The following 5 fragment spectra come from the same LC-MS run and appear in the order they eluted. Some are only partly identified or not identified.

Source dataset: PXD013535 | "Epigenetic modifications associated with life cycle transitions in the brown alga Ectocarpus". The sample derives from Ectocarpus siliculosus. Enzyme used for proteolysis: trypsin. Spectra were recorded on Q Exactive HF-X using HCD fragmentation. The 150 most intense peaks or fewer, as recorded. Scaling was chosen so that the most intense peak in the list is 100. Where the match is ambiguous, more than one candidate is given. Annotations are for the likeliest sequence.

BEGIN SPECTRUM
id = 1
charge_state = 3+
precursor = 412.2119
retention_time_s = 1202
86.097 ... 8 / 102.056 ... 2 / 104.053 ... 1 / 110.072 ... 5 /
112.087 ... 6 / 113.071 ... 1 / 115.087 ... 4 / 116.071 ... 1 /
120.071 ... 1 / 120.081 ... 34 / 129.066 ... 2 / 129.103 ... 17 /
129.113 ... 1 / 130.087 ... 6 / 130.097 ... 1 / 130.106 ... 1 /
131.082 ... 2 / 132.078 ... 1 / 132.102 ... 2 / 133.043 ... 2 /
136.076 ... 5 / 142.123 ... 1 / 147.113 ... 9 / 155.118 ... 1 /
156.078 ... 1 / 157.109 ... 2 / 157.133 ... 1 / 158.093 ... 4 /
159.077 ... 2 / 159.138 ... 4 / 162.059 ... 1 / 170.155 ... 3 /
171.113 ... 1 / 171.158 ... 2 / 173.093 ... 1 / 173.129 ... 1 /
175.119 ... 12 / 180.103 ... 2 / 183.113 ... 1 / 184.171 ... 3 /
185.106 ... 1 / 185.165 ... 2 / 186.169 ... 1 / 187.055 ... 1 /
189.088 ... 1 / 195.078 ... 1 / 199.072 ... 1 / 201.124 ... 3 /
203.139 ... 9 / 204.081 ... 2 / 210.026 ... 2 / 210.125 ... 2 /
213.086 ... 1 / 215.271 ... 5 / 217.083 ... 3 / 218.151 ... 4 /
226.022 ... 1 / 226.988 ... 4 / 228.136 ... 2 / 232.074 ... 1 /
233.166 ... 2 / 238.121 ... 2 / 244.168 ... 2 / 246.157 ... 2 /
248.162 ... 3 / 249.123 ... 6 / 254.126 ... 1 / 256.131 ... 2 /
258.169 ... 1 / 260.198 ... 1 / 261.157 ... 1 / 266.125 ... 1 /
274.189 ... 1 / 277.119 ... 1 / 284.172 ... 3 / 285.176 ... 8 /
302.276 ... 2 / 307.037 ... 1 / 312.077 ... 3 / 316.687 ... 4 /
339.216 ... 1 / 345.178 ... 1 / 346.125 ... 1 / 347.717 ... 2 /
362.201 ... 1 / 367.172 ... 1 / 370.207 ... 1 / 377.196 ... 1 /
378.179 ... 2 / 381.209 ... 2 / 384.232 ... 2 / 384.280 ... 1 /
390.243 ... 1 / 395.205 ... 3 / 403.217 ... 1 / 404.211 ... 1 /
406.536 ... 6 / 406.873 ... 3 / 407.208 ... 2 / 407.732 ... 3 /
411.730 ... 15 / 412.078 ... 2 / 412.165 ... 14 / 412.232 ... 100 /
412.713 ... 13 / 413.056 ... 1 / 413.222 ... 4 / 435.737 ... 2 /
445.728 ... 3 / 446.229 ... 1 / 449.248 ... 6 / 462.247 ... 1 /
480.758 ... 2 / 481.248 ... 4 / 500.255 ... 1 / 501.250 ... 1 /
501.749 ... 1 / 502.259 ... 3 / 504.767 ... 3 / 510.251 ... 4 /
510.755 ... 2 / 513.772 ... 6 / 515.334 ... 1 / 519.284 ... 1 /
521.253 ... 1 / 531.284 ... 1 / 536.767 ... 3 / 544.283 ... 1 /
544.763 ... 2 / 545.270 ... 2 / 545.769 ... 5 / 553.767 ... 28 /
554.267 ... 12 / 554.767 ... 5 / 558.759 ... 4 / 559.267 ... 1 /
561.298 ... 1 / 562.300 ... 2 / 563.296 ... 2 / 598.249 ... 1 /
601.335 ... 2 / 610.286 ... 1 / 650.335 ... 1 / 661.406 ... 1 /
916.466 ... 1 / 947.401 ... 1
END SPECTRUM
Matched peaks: 86.10: immonium L/I; 102.06: immonium E; 104.05: immonium M; 112.09: immonium R-NH3; 129.11: immonium R; 157.11: y1-H2O; 158.09: y1-NH3; 173.09: b3 2+; 175.12: y1; 316.69: y5 2+; 345.18: b3; 346.13: int SEE; 378.18: b7-H2O 2+; 381.21: y6 2+; 406.54: precursor-NH3 3+; 406.87: precursor-NH3 3+ isotope; 407.21: precursor-NH3 3+ 2nd isotope; 445.73: y7 2+; 446.23: y7 2+ isotope; 501.25: y8-H2O 2+; 501.75: y8-H2O 2+ isotope; 502.26: y4-NH3; 510.25: y8 2+; 510.76: y8 2+ isotope; 519.28: y4; 544.76: y9-H2O 2+; 545.27: y9-H2O 2+ isotope; 553.77: y9 2+; 554.27: y9 2+ isotope; 554.77: y9 2+ 2nd isotope
Best match: KSEEEIGMRR
Est. probability: 0.95
Alternatives: n/a
Modified residues: none
Elemental formula: C49H87N17O18S
Monoisotopic mass: 1233.6136 Da
Backbone bonds with an ion: 7 of 9
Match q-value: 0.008

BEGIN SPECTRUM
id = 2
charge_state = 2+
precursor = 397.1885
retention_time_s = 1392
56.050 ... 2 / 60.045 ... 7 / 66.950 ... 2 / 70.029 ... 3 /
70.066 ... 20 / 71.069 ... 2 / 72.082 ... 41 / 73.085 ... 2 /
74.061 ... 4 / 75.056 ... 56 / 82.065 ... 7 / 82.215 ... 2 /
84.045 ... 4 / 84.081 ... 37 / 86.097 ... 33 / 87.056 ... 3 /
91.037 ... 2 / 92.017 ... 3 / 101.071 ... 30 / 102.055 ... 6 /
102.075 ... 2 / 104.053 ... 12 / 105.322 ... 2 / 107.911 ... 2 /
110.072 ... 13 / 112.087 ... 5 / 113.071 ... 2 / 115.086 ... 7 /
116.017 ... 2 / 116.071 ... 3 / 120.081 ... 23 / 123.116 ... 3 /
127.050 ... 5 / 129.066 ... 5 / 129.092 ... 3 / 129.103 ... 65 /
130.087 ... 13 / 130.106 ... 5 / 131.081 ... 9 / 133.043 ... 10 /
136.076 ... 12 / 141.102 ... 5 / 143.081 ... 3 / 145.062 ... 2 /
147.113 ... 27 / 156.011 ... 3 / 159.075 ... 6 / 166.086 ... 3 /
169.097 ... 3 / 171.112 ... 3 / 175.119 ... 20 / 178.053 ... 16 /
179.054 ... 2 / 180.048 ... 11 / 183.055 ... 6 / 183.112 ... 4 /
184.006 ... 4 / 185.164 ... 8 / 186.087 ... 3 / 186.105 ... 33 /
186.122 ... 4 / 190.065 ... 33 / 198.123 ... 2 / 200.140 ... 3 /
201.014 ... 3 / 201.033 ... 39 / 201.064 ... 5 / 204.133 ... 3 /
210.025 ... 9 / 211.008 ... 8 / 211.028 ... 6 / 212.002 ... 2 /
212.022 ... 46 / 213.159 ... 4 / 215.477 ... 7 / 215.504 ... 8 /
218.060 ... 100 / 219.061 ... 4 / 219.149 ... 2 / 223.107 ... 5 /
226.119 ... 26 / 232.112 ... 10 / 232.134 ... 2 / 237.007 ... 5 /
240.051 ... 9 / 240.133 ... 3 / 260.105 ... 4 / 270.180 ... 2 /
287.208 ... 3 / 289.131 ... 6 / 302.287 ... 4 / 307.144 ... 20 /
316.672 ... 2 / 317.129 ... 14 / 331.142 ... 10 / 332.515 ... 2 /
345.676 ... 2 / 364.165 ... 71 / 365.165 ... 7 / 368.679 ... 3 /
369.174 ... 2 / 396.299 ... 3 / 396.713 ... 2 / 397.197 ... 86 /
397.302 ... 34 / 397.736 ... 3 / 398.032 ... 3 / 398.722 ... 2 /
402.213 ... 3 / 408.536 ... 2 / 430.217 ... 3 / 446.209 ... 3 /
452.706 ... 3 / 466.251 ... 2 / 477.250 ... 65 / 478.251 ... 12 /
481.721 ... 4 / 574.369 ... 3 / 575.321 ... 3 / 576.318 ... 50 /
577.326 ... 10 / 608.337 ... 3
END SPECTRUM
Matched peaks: 72.08: immonium V; 73.09: immonium V isotope; 84.08: immonium K-NH3; 86.10: immonium L/I; 129.10: y1-H2O; 130.09: y1-NH3; 130.11: y1-H2O isotope; 133.04: immonium C(cam); 147.11: y1; 190.07: a2; 218.06: b2; 219.06: b2 isotope; 270.18: int VIG; 289.13: a3; 307.14: y2; 317.13: b3; 331.14: int IGC[Carbamidomethyl]; 364.17: y3; 365.17: y3 isotope; 368.68: y6 2+; 430.22: b4; 477.25: y4; 478.25: y4 isotope; 576.32: y5; 577.33: y5 isotope
Best match: GC[Carbamidomethyl]VIGC[Carbamidomethyl]K
Est. probability: 0.90
Alternatives: n/a
Modified residues: carbamidomethylation on C2 and carbamidomethylation on C6
Elemental formula: C31H56N10O10S2
Monoisotopic mass: 792.3622 Da
Backbone bonds with an ion: 6 of 6
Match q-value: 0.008

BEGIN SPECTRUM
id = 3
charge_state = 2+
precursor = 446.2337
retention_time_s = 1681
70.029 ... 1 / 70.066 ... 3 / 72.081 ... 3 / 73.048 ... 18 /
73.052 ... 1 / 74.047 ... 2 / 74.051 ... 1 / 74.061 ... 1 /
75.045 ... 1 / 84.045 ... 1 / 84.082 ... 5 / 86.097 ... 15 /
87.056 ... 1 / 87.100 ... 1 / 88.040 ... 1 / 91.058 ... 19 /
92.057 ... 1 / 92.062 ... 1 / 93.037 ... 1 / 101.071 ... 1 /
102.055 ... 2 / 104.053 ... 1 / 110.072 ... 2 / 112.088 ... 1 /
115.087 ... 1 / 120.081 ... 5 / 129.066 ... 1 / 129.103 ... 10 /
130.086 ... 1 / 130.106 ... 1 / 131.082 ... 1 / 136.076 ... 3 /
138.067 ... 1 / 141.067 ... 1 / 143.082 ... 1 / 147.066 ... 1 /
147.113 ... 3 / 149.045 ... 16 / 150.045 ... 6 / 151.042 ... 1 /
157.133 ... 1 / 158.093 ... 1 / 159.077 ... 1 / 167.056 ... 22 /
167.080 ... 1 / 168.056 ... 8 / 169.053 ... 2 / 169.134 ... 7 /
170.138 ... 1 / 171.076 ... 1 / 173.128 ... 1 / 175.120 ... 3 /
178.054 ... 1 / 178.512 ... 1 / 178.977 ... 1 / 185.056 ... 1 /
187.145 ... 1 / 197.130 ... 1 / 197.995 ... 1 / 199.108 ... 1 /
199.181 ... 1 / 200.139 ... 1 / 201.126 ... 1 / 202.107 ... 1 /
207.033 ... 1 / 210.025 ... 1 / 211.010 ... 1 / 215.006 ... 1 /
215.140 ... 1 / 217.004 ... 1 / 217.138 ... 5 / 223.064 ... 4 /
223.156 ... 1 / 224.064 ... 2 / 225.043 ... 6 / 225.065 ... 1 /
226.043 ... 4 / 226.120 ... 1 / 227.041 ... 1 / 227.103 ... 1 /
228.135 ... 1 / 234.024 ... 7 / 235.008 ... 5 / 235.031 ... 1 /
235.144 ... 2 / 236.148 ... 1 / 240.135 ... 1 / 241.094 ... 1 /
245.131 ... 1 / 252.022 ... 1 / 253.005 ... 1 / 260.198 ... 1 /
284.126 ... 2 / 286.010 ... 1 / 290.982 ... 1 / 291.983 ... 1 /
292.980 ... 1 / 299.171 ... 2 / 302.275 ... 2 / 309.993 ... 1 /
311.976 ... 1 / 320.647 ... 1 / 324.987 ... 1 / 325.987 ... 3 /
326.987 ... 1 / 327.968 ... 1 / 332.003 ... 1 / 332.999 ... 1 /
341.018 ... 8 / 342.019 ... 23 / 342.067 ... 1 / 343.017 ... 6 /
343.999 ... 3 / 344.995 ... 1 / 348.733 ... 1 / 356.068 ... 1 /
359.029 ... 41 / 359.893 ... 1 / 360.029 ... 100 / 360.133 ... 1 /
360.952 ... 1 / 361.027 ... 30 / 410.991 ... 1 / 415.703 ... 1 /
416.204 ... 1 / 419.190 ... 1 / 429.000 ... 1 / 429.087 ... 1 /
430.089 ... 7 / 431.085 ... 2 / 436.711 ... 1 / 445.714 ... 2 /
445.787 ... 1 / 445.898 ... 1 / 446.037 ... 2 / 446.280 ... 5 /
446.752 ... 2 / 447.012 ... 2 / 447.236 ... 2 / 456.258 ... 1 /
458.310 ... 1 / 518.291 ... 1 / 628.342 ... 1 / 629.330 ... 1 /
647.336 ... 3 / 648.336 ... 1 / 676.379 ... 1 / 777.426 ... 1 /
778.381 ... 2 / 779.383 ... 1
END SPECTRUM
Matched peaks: 84.05: immonium E-H2O; 84.08: immonium K-NH3; 86.10: immonium L/I; 87.06: immonium N; 87.10: immonium L/I isotope; 102.06: immonium E; 104.05: immonium M; 129.10: y1-H2O; 130.09: y1-NH3; 130.11: y1-H2O isotope; 147.11: y1; 217.14: a2; 245.13: b2; 260.20: y2; 518.29: y5; 629.33: y6-H2O; 647.34: y6; 648.34: y6 isotope; 778.38: y7; 779.38: y7 isotope
Best match: LMENGSIK
Est. probability: 0.85
Alternatives: other, 0.15
Modified residues: none
Elemental formula: C37H66N10O13S
Monoisotopic mass: 890.4532 Da
Backbone bonds with an ion: 5 of 7
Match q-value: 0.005

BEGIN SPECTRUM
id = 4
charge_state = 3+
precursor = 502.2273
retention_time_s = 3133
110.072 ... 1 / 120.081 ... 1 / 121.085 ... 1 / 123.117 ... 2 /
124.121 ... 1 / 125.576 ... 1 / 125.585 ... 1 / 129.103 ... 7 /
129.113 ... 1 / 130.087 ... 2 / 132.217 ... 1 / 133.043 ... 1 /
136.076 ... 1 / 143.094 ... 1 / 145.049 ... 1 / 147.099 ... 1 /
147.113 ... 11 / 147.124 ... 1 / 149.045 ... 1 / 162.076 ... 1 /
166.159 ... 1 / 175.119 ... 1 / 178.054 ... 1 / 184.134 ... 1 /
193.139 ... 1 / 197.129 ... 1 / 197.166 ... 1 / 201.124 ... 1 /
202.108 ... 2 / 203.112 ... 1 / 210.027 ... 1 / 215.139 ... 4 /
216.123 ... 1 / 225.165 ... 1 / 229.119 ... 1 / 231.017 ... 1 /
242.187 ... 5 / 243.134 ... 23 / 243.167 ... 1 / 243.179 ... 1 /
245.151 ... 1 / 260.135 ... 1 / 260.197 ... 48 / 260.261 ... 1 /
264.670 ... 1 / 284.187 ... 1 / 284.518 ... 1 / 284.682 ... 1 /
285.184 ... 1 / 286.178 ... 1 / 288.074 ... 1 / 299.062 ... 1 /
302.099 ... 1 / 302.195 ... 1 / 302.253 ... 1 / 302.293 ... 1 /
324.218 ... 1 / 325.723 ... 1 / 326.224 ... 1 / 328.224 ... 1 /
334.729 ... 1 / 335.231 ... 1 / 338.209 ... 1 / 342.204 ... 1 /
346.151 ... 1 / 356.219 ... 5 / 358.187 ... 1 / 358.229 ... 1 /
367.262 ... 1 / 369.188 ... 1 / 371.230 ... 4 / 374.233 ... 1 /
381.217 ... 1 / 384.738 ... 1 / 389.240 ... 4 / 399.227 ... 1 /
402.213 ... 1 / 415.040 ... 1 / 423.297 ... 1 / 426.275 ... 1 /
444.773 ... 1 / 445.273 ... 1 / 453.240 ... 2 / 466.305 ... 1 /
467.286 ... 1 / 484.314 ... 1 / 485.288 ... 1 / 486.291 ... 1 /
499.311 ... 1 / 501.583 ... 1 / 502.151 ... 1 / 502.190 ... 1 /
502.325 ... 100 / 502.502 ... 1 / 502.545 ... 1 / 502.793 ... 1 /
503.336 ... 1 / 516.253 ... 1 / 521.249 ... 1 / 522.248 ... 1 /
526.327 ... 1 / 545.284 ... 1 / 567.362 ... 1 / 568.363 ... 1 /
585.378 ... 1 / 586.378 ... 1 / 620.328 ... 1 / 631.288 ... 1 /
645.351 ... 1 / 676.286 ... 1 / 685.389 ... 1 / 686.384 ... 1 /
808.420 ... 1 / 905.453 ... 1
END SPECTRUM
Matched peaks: none made
Best match: no confident match

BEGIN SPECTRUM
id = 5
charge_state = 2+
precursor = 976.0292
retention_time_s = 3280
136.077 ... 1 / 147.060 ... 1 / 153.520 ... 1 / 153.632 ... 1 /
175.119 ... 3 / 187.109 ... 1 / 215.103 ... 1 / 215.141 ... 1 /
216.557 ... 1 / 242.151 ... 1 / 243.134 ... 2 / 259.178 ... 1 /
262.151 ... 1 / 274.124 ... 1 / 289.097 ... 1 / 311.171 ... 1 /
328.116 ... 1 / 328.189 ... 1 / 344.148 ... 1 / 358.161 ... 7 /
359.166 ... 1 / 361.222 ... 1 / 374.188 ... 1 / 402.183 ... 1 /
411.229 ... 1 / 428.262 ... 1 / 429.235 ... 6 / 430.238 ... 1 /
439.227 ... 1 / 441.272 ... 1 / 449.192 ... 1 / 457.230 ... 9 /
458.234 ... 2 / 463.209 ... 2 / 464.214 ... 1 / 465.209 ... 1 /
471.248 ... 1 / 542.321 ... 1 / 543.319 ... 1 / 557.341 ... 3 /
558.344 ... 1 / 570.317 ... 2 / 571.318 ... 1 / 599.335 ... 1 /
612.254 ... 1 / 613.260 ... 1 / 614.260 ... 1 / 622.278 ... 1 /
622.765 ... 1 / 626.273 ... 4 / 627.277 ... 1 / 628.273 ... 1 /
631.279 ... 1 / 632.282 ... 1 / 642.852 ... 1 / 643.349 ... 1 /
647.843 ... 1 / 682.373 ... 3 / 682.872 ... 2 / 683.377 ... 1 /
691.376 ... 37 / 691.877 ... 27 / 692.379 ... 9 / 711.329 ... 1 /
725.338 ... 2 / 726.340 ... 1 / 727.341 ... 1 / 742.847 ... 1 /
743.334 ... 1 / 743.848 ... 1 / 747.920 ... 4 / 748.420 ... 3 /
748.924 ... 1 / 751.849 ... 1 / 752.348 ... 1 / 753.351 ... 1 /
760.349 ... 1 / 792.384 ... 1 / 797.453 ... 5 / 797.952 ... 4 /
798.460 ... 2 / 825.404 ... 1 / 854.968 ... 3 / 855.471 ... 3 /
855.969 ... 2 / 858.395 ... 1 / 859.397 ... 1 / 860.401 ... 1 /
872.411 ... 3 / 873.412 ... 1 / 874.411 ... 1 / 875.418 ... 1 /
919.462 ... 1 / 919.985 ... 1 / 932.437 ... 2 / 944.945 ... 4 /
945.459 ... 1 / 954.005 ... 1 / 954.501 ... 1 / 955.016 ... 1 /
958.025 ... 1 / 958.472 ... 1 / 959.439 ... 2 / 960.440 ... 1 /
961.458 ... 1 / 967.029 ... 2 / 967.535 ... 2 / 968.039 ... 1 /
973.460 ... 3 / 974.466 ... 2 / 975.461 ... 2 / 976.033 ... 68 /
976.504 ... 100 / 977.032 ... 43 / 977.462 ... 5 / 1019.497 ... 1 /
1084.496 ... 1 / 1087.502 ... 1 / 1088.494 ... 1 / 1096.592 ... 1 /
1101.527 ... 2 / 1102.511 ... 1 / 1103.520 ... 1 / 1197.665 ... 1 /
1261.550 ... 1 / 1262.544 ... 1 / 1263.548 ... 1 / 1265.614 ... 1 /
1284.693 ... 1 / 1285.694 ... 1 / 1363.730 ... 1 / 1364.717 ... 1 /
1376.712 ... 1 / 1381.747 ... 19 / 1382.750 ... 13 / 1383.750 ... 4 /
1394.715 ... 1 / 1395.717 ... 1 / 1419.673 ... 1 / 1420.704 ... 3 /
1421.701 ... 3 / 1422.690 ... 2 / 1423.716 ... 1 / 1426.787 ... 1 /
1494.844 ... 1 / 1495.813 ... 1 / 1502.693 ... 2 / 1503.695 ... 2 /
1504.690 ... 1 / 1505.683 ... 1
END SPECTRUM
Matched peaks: 187.11: int SV; 215.10: int DV; 215.14: a2; 243.13: b2; 328.19: int DVI; 344.15: int EDV; 358.16: b3; 359.17: b3 isotope; 429.24: a4; 430.24: a4 isotope; 457.23: b4; 458.23: b4 isotope; 542.32: a5; 570.32: b5; 571.32: b5 isotope; 599.34: y11 2+; 642.85: y12 2+; 643.35: y12 2+ isotope; 682.37: y13-H2O 2+; 682.87: y13-H2O 2+ isotope; 683.38: y13-H2O 2+ 2nd isotope; 691.38: y13 2+; 691.88: y13 2+ isotope; 692.38: y13 2+ 2nd isotope; 747.92: y14 2+; 748.42: y14 2+ isotope; 748.92: y14 2+ 2nd isotope; 797.45: y15 2+; 797.95: y15 2+ isotope; 798.46: y15 2+ 2nd isotope; 854.97: y16 2+; 855.47: y16 2+ isotope; 855.97: y16 2+ 2nd isotope; 967.03: precursor-H2O 2+; 967.54: precursor-H2O 2+ isotope; 968.04: precursor-H2O 2+ 2nd isotope; 976.03: precursor 2+; 1197.67: y11; 1284.69: y12; 1285.69: y12 isotope; 1363.73: y13-H2O; 1364.72: y13-NH3; 1381.75: y13; 1382.75: y13 isotope; 1383.75: y13 2nd isotope; 1494.84: y14
Best match: LEDVIPSTHTTSVPVVSR[Methyl]
Est. probability: 0.90
Alternatives: n/a
Modified residues: methylation on R18
Elemental formula: C85H143N23O29
Monoisotopic mass: 1950.0422 Da
Backbone bonds with an ion: 6 of 17
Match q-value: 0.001